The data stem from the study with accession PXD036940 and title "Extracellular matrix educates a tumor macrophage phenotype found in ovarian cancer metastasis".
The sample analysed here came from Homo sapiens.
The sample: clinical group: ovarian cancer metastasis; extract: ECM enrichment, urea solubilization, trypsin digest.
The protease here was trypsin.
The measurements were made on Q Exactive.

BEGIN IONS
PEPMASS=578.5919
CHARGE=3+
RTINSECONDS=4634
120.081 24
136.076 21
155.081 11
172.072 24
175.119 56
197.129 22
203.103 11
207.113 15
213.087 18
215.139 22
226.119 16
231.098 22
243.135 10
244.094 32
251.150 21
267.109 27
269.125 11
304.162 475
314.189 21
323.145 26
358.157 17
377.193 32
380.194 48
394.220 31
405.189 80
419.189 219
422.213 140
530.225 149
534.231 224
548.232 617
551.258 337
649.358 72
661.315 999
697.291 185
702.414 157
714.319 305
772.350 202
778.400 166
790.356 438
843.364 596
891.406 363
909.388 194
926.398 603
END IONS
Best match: [Carbamyl]-QLHEYETELEDER 90%
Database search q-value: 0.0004; Organism: Homo sapiens; Neutral mass: 1732.754 Da
Labelled peaks: 136.076 is imm(Y) | 172.072 is b1 | 175.119 is y1 | 203.103 is internal-ET-CO | 213.087 is internal-ET-H2O | 215.139 is internal-EL-CO | 231.098 is internal-ET | 243.135 is internal-EL | 251.150 is internal-LH | 267.109 is internal-HE | 304.162 is y2 | 380.194 is internal-LHE | 394.220 is a3 | 405.189 is b3-NH3 | 419.189 is y3 | 422.213 is b3 | 530.225 is y4-H2O | 534.231 is b4-NH3 | 548.232 is y4 | 551.258 is b4 | 661.315 is y5 | 697.291 is b5-NH3 | 714.319 is b5 | 772.350 is y6-H2O | 790.356 is y6 | 843.364 is b6 | 891.406 is y7 | 926.398 is b7-H2O